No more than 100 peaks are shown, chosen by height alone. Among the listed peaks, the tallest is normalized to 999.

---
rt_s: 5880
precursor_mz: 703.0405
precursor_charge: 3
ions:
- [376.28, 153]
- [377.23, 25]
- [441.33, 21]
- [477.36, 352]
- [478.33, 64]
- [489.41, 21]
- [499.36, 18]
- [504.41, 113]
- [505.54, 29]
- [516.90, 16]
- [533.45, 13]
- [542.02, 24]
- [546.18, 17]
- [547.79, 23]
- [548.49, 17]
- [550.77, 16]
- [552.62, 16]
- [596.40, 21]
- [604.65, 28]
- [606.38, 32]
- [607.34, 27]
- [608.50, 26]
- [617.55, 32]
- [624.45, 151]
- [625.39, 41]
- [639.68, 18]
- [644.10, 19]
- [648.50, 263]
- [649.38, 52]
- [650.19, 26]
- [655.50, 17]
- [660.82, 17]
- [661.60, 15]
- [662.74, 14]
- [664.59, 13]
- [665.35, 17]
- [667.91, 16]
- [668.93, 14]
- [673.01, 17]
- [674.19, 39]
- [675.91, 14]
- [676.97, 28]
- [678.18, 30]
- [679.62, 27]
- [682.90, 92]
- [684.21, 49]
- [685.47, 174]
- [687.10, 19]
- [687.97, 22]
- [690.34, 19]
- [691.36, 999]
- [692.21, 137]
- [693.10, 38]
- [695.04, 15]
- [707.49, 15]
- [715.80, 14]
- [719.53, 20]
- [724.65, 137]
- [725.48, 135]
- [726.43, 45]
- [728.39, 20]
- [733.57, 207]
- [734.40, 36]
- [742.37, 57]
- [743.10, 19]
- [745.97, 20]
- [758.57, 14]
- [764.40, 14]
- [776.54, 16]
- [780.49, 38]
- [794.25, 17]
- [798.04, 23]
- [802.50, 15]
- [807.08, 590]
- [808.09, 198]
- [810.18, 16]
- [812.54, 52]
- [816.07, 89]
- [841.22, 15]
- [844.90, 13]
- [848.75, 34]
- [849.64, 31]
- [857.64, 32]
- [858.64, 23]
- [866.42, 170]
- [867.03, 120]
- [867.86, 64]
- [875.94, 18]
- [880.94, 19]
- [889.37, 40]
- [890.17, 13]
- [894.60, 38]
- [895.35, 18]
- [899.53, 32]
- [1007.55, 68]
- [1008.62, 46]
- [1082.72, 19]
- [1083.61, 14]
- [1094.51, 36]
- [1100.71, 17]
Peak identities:
691.36  b11^2
807.08  b13-H2O^2
477.36  y2
648.50  b10^2
733.57  b12-H2O^2
376.28  y1
624.45  y3
725.48  y4
504.41  b7^2
682.90  b11-H2O^2
816.07  b13^2 or y13-H2O^2
1007.55  b7
478.33  y2+i
742.37  b12^2
812.54  y5
1008.62  b7+i
726.43  y4+i
625.39  y3+i
780.49  b5
894.60  b6
1094.51  b8
899.53  y6
606.38  y3-H2O
377.23  y1+i
547.79  b8^2
441.33  b2-H2O
745.97  y11^2
Top hit: (+229.16)-QTSAYNISNSSTFTK(+229.16) (firm)
PTMs: a TMT 6/10/11-plex tag on the N-terminus and a TMT 6/10/11-plex tag on K15 | Calculated mass: 2106.0999 Da | Share of listed intensity explained: 61% | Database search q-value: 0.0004 | Neutral mass: 2106.100 Da | Stretches of unproven order: Q1-A4

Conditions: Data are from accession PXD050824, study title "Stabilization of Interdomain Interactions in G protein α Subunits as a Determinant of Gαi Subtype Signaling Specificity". Taxonomy: Homo sapiens. Proteins were proteolysed with trypsin. Data were collected with CID fragmentation on Orbitrap Fusion. MS2 resolution: low (0.5 m/z tolerance).